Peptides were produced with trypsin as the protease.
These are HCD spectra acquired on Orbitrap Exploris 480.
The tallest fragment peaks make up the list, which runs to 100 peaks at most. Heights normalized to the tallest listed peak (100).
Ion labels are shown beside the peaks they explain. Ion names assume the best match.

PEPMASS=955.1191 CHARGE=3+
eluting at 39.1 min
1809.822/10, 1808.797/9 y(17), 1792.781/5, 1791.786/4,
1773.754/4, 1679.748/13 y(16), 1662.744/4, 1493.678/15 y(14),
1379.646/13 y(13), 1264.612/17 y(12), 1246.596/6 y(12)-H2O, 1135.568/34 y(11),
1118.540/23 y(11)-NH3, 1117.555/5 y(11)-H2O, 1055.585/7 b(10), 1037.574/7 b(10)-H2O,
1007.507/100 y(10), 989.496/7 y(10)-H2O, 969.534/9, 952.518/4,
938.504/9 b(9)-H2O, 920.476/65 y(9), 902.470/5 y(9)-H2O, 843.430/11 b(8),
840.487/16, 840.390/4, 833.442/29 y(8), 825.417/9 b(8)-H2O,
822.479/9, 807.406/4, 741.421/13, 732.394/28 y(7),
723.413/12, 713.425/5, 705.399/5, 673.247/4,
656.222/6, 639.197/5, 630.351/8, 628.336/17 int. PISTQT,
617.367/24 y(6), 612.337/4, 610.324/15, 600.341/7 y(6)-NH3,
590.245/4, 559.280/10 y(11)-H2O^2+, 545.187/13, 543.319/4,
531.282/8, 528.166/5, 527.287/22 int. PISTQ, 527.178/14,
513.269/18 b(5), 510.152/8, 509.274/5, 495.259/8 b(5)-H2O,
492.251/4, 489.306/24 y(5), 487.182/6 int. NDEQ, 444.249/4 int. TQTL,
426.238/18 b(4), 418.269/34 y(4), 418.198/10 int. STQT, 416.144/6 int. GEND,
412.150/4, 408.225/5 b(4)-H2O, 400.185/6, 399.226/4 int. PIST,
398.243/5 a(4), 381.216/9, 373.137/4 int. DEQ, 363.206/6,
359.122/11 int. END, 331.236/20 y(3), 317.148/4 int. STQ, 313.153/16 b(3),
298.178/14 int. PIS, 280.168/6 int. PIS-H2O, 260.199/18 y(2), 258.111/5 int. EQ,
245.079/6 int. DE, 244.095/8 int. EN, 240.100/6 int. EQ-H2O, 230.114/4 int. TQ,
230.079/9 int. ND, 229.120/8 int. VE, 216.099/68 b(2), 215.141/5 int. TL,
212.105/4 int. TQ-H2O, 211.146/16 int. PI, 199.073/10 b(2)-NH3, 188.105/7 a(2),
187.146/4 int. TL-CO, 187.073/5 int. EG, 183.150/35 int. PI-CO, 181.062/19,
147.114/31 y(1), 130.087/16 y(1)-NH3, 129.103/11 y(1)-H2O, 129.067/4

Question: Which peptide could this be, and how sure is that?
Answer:
1. SQPISTQTLVEGENDEQSSTDQASAIK	almost certain, 99%

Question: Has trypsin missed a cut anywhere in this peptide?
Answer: Zero.

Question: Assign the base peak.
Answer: The ion at m/z 1007.507 is y(10), corresponding to the last 10 residues (SSTDQASAIK), charge 1+.

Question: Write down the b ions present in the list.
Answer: b2, b3, b4, b5, b8 and b10.

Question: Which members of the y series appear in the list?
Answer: y1, y2, y3, y4, y5, y6, y7, y8, y9, y10, y11, y12, y13, y14, y16 and y17.